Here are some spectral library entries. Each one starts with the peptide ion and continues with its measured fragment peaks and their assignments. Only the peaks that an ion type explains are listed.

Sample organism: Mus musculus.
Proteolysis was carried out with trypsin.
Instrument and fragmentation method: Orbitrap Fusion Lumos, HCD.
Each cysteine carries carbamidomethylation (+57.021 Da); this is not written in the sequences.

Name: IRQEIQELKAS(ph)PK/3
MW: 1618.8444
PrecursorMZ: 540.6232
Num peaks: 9
147.1127 999 y1
226.1548 270 y2-H2O
244.1659 717 y2
384.2273 268 y4-H3PO4
507.9628 570 precursor-H3PO4 3+
527.2946 602 b4
639.8603 243 b11-H3PO4 2+
640.3787 604 b5
897.4755 406 b7
Reliability: 99%